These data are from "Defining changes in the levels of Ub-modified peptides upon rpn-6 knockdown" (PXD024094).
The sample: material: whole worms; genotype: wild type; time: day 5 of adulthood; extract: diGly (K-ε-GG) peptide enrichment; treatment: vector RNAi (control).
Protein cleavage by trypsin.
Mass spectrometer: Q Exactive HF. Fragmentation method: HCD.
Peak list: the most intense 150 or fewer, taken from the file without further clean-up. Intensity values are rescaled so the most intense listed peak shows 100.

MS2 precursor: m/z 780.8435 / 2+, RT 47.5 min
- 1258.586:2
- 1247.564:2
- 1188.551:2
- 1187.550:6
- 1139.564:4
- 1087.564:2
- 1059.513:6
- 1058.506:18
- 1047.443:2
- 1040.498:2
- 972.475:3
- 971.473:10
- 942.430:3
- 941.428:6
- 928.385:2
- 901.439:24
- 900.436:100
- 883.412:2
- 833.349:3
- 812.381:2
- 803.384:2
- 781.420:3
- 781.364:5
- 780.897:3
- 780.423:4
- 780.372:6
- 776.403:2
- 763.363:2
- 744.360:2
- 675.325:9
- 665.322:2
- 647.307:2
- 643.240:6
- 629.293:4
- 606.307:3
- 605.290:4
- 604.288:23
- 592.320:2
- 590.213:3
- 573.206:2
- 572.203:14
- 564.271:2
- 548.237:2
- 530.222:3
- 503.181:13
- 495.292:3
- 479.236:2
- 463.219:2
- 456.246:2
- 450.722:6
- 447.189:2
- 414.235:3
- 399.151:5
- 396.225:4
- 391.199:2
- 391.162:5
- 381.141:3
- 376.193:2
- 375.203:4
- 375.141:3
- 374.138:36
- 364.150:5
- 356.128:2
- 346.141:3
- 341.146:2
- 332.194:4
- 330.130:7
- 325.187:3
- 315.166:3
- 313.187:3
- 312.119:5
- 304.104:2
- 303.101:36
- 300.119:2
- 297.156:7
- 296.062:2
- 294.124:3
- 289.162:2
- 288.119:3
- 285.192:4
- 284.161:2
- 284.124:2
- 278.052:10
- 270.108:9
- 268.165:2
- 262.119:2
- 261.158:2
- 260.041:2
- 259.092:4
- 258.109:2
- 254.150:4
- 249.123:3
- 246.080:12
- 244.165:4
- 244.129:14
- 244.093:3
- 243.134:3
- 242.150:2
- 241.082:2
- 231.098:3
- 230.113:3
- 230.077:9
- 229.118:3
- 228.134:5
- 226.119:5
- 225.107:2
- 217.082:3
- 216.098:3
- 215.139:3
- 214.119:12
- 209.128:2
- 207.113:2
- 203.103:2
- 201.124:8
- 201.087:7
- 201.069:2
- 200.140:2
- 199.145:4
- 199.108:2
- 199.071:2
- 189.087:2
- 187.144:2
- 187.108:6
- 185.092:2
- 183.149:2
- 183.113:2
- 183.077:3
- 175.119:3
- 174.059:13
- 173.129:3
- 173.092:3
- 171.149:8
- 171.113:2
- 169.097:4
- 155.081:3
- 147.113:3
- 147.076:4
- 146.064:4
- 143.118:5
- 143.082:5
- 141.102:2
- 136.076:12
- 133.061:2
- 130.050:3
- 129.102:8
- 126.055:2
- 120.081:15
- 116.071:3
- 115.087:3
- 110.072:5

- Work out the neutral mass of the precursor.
  1559.672 Da = 2 × (m/z − 1.00728).

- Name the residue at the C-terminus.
  Residue: arginine (R).

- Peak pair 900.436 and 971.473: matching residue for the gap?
  Gap 71.037: alanine (A), residue mass 71.037.

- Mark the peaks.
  {"175.119": "y1 +R", "289.162": "y3 +GG", "376.193": "y4 +S", "604.288": "y6 +PM", "675.325": "y7 +A", "803.384": "y8 +Q", "900.436": "y9 +P", "450.722": "y9²⁺", "971.473": "y10 +A", "1058.506": "y11 +S", "1187.550": "y12 +E", "1258.586": "y13 +A", "174.059": "b1 +(+42.01)-M", "303.101": "b2 +E", "374.138": "b3 +A", "503.181": "b4 +E", "590.213": "b5 +S", "883.412": "y9-NH3", "1040.498": "y11-H2O", "356.128": "b3-H2O", "572.203": "b5-H2O", "643.240": "b6-H2O", "146.064": "a1", "346.141": "a3", "141.102": "internal AP-CO", "169.097": "internal AP", "173.092": "internal EA-CO", "183.077": "internal EA-H2O", "189.087": "internal ES-CO", "199.071": "internal ES-H2O", "201.087": "internal EA", "217.082": "internal ES", "226.119": "internal PQ", "270.108": "internal AES-H2O", "288.119": "internal AES", "297.156": "internal APQ", "312.119": "internal EAE-H2O", "330.130": "internal EAE", "304.104": "b2 isotope", "375.141": "b3 isotope", "573.206": "b5-H2O isotope", "605.290": "y6 isotope", "901.439": "y9 isotope", "972.475": "y10 isotope", "1059.513": "y11 isotope", "1188.551": "y12 isotope"}

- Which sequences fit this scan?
  (+42.01)-MEAESAPQAPMSGGR
Reliability: 0.99
Not ruled out: -

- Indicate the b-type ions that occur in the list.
  b1, b2, b3, b4 and b5.

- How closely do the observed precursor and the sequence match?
  +1.0 ppm, based on a calculated m/z of 780.8427.

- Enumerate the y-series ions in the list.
  y1, y3, y4, y6, y7, y8, y9, y10, y11, y12 and y13.

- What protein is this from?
  Isoform b of Intermediate filament protein ifb-1 (ifb-1, Q19289-2), residues 1 to 15.